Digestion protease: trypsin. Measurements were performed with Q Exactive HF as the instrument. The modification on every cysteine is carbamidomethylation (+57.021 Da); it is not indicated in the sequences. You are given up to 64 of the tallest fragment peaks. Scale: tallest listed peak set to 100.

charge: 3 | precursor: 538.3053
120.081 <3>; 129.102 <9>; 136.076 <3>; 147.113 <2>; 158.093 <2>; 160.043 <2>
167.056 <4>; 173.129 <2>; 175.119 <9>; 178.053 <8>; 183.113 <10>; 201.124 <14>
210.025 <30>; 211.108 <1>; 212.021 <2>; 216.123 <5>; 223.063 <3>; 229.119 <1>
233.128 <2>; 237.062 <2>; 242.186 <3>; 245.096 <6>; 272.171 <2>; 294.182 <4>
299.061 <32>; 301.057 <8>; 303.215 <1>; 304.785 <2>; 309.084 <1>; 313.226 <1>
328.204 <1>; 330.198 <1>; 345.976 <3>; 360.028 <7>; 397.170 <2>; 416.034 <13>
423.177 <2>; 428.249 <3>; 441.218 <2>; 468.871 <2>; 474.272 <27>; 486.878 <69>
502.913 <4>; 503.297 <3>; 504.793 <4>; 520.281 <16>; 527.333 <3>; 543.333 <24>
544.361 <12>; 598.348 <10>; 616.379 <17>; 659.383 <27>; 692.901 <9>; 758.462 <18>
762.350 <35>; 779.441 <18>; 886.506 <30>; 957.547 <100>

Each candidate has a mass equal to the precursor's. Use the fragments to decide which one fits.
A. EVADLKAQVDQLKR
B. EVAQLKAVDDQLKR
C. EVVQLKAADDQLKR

Answer: A, EVADLKAQVDQLKR. b and y ions matched to peaks: 11 for A, 7 for B and 7 for C.

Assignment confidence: 99%
Labelled peaks:
158.093 y1-NH3
175.119 y1
201.124 a2
211.108 b2-H2O
229.119 b2
303.215 y2
313.226 internal LKA
330.198 y5²⁺
397.170 b4-H2O
428.249 internal ADLK
527.333 y4-NH3
543.333 y9²⁺
544.361 y4
659.383 y5
692.901 y12²⁺
758.462 y6
886.506 y7
957.547 y8